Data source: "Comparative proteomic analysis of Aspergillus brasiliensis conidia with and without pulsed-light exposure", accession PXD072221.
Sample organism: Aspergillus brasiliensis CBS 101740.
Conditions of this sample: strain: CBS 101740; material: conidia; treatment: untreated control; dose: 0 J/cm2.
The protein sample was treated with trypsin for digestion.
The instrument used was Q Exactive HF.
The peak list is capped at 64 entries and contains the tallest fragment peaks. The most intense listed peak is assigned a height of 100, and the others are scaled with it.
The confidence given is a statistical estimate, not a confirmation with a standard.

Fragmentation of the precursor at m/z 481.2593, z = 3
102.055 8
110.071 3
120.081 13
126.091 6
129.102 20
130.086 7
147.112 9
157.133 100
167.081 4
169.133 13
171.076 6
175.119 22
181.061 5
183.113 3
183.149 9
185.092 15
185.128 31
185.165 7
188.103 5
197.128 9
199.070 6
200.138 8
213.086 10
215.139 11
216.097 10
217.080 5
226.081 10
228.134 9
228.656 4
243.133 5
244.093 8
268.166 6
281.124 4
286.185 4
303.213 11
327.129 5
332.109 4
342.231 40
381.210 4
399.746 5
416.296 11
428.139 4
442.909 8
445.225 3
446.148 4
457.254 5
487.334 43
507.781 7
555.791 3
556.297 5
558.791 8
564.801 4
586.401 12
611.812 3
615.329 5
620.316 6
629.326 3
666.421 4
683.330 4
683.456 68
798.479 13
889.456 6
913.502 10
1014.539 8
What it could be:
1. ALENTDDPVAIKR [very high, 99%]
Formula: C61H104N18O22
Calculated mass: 1440.7573 Da
Mass error: -0.8 ppm
Share of listed intensity explained: 78%
Protein: Clathrin heavy chain (ASPBRDRAFT_75887, A0A1L9UI58)
Residues: 630-642
Taxon: Aspergillus brasiliensis
Peak identities: 175.12 -> y1; 303.21 -> y2; 416.30 -> y3; 487.33 -> y4; 586.40 -> y5; 683.46 -> y6; 342.23 -> y6^2+; 798.48 -> y7; 399.75 -> y7^2+; 913.50 -> y8; 457.25 -> y8^2+; 1014.54 -> y9; 507.78 -> y9^2+; 564.80 -> y10^2+; 629.33 -> y11^2+; 185.13 -> b2; 286.19 -> y2-NH3; 200.14 -> y3-NH3^2+; 666.42 -> y6-NH3; 555.79 -> y10-H2O^2+; 556.30 -> y10-NH3^2+; 620.32 -> y11-H2O^2+; 157.13 -> a2; 169.13 -> int. PV-CO; 185.09 -> int. DP-CO; 188.10 -> int. NT-CO; 197.13 -> int. PV; 199.07 -> int. TD-H2O; 213.09 -> int. DP; 215.14 -> int. LE-CO; 216.10 -> int. NT; 217.08 -> int. TD; 226.08 -> int. EN-H2O; 243.13 -> int. LE; 244.09 -> int. EN; 268.17 -> int. PVA; 332.11 -> int. TDD; 446.15 -> int. NTDD; 102.06 -> E immonium